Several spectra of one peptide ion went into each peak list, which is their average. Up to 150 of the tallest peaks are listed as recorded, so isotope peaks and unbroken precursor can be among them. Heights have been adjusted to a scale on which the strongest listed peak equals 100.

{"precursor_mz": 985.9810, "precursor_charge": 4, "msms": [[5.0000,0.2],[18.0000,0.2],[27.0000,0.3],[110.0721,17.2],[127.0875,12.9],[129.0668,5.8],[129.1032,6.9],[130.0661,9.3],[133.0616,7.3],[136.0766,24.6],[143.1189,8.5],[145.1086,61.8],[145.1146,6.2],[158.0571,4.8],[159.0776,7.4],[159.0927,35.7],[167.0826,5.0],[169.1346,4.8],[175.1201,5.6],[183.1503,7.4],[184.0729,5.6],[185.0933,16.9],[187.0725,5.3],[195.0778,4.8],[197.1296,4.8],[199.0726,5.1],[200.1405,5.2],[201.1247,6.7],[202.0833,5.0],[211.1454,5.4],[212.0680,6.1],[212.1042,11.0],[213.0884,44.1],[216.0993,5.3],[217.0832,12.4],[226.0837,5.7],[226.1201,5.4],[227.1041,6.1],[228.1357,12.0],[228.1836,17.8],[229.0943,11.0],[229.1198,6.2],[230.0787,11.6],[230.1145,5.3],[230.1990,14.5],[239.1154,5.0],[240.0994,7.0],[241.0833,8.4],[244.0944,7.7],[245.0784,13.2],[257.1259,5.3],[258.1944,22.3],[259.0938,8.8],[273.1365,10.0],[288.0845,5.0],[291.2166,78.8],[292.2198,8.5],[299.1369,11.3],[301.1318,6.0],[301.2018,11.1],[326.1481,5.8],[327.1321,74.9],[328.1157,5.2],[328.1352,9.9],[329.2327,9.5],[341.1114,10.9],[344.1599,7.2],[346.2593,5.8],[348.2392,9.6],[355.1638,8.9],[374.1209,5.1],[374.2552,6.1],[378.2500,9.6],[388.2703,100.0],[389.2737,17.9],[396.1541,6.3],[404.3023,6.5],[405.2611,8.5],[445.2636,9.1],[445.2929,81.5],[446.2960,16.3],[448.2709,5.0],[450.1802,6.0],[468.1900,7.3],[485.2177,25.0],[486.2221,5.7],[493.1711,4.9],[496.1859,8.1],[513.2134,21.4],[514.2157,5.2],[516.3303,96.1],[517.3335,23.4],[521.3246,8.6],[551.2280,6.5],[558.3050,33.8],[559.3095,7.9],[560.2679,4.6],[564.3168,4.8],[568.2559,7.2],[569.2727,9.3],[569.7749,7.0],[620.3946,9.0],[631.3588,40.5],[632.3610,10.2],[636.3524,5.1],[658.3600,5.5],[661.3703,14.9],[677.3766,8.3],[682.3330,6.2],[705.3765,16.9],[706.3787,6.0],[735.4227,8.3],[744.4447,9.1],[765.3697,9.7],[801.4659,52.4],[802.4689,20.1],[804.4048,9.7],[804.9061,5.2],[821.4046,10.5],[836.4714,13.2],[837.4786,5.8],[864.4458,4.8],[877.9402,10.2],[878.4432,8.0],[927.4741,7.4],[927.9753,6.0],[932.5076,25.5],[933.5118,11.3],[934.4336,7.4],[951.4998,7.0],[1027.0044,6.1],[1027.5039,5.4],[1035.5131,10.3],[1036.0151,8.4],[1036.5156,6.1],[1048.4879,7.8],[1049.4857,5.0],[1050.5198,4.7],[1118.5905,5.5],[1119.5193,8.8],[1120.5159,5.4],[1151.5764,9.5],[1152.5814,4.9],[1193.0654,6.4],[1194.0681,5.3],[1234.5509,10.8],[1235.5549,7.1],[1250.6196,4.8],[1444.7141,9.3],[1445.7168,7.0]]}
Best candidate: (itraq4)-IADNFDNNANTK(itraq4)FVTDEEGIPDNWMGLDAGPK(itraq4)
Reliability: confident, 99%
Chemical formula: C164[13C]9H262N43[15N]3O57S
Matched intensity: 65%
Bond coverage: 16 of 31
Protein: Phosphoglycerate kinase (PGK, P27362)
Position in protein: 287-318
Organism: Plasmodium falciparum
Stretches of unproven order: D3-N4, D6-N8, N10-I20, P21-N23
Matched peaks:
y1 291.2166
y2 388.2703
y3 445.2929
y4 516.3303
y5 631.3588
y6 744.4447
y7 801.4659
y8 932.5076
y9 1118.5905
y12 1444.7141
b1 258.1944
b2 329.2327
b4 558.3050
b5 705.3765
b8 1048.4879
b9 1119.5193
a1 230.1990
a5 677.3766
internal AG 129.0668
internal AD-CO 159.0776
internal IP-CO 183.1503
internal PD-CO 185.0933
internal AD 187.0725
internal TD-H2O 199.0726
internal VT 201.1247
internal DN-CO 202.0833
internal IP 211.1454
internal PD 213.0884
internal NT 216.0993
internal TD 217.0832
internal AGP 226.1201
internal NN 229.0943
internal LD 229.1198
internal DN 230.0787
internal EE-H2O 241.0833
internal DAG 244.0944
internal DE 245.0784
internal EE 259.0938
internal NW-CO 273.1365
internal NW 301.1318
internal PDN 327.1321
internal TK(itraq4)-CO 346.2593
internal DEE 374.1209
internal TK(itraq4) 374.2552
internal PDNW 513.2134
internal TK(itraq4)F 521.3246
internal TK(itraq4)FV 620.3946
immonium W 159.0927
intact tag 145.1086
y1 M+1 292.2198
internal PDN M+1 328.1352
y2 M+1 389.2737
y3 M+1 446.2960
internal PDNW M+1 514.2157
y4 M+1 517.3335
b4 M+1 559.3095
y5 M+1 632.3610
b5 M+1 706.3787
y7 M+1 802.4689
y8 M+1 933.5118
b8 M+1 1049.4857
b9 M+1 1120.5159
y12 M+1 1445.7168

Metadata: Taxonomy: Plasmodium falciparum. Fragmentation was done with HCD.